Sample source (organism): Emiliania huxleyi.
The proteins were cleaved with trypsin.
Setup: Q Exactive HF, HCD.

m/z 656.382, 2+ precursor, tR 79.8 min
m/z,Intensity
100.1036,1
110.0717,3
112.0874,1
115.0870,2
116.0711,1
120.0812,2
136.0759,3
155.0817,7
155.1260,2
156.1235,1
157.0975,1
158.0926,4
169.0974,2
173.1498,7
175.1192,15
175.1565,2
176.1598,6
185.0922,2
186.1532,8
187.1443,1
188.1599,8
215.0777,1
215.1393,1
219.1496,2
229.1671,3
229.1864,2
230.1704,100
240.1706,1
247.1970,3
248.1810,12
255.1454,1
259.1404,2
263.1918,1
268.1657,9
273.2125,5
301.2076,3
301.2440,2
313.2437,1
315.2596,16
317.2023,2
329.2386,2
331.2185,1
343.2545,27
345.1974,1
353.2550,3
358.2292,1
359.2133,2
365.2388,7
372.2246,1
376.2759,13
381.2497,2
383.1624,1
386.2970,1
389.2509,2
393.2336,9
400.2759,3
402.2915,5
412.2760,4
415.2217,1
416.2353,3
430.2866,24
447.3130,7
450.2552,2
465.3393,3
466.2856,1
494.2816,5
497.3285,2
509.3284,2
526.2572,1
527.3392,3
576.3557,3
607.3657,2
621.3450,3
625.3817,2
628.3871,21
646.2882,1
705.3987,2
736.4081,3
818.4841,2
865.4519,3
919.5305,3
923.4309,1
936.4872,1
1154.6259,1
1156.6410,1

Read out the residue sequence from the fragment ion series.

For the precursor at m/z 656.382 in charge state 2+, the neutral mass is 1310.749 Da.

The y series is read from the C-terminus and starts from water plus a proton (19.018):
y1 376.2759: +357.2581 = K(+229.16)
y2 447.3130: +71.0371 = A
y3 576.3557: +129.0427 = E
y4 705.3987: +129.0430 = E
y5 818.4841: +113.0854 = L/I
y6 919.5305: +101.0464 = T
Subtract the last y ion from the whole peptide (MH+): 392.23 = Y with the terminal +229.16

We read the b series from the N-terminus, starting from a proton (1.007):
b1 393.2336: +392.2263 = Y with the terminal +229.16
b2 494.2816: +101.0480 = T
b3 607.3657: +113.0841 = L/I
b4 736.4081: +129.0424 = E
b5 865.4519: +129.0438 = E
b6 936.4872: +71.0353 = A
The last b ion falls 357.26 short of MH+ minus water, which corresponds to K(+229.16)

Calculated mass 1310.749 Da; matched peptide (+229.16)-YTLEEAK(+229.16). The mass differences alone cannot distinguish L from I.

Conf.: near certain
Fragment assignments: 136.0759 (immonium Y) | 230.1704 (intact tag) | 365.2388 (a(1)) | 376.2759 (y(1)) | 393.2336 (b(1)) | 430.2866 (y(2)-NH3) | 447.3130 (y(2)) | 466.2856 (a(2)) | 494.2816 (b(2)) | 576.3557 (y(3)) | 607.3657 (b(3)) | 705.3987 (y(4)) | 736.4081 (b(4)) | 818.4841 (y(5)) | 865.4519 (b(5)) | 919.5305 (y(6)) | 936.4872 (b(6))